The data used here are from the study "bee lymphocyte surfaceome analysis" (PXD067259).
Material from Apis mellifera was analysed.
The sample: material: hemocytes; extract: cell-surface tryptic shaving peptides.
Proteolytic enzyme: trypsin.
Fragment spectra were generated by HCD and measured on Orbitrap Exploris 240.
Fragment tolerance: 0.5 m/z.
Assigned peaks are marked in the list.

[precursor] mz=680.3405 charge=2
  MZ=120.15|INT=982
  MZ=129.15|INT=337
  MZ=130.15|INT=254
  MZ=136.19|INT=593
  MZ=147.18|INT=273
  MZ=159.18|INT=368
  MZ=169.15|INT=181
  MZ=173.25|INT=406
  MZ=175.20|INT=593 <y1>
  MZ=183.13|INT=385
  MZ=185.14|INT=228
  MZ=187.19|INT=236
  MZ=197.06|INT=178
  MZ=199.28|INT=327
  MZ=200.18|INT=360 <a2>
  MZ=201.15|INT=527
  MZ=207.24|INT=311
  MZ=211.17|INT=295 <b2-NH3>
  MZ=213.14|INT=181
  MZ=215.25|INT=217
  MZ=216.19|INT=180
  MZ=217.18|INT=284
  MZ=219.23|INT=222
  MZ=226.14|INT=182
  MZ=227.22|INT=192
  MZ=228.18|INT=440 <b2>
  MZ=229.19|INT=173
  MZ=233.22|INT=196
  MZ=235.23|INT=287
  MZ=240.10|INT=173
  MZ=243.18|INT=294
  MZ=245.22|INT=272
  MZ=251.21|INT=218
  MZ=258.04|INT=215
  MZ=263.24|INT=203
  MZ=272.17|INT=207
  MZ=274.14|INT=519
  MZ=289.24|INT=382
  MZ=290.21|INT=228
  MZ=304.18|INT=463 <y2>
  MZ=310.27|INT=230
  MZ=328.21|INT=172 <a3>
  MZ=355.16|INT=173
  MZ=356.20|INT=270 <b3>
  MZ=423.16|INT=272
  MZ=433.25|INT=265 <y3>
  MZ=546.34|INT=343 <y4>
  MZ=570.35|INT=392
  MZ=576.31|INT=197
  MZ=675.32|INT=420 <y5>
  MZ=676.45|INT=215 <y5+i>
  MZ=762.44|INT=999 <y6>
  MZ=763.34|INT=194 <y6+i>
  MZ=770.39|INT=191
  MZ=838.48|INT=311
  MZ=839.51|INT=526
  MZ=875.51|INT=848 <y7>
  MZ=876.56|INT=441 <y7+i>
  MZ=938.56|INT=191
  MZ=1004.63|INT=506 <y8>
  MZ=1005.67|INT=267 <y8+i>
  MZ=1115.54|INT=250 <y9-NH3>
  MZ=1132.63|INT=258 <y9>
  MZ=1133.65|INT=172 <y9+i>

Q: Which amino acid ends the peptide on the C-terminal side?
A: Arginine (R).

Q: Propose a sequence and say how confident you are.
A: LNQELSELEER [very high, 99%]

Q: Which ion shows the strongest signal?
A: You are looking at y6 at m/z 762.44, which corresponds to the last 6 residues (SELEER), charge 1+.

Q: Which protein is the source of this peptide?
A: RNA polymerase-associated protein Rtf1 (725696, A0A7M7FYM5), residues 526 to 536.

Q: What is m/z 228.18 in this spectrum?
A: The signal at m/z 228.18 corresponds to b2, namely the first 2 residues (LN), charge 1+.